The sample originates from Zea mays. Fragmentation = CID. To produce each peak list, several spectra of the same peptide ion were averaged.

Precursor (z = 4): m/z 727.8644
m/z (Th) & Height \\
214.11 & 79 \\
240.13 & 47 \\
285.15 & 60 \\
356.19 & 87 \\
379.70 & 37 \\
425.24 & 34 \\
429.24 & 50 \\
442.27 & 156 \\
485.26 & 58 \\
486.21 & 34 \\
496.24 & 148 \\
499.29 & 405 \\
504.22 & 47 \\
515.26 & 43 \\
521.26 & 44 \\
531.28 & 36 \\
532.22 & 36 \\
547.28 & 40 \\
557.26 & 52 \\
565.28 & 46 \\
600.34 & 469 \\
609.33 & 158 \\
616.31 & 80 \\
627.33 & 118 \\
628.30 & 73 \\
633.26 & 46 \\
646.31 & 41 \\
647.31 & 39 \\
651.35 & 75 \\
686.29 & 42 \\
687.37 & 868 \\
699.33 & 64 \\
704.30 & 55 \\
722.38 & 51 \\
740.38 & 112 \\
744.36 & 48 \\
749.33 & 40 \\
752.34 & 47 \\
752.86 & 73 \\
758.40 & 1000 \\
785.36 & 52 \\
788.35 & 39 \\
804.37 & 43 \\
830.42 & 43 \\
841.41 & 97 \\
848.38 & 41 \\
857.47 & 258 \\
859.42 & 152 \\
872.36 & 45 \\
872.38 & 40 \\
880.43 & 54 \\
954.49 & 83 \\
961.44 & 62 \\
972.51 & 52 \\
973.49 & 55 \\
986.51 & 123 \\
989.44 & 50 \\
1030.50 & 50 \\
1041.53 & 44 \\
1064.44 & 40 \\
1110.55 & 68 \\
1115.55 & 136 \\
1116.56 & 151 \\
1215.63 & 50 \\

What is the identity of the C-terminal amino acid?
Arginine (R)

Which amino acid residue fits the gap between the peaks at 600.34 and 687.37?
gap=87.03; residue=serine (S); residue mass=87.03

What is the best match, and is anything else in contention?
AAAAAGTIMTLSSW[+15.9949]ATSSVEEVASTGPGIR (near certain)

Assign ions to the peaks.
214.11 b3 | 285.15 b4 | 356.19 b5 | 379.70 y8²⁺ | 425.24 y4-NH3 | 429.24 y9²⁺ | 442.27 y4 | 496.24 b7-H2O | 499.29 y5 | 600.34 y6 | 609.33 b8-H2O | 627.33 b8 | 687.37 y7 | 740.38 b9-H2O | 841.41 b10-H2O | 857.47 y9 | 859.42 b10 | 954.49 b11-H2O | 972.51 b11 | 986.51 y10 | 1041.53 b12-H2O | 1115.55 y11 | 1116.56 y11 M+1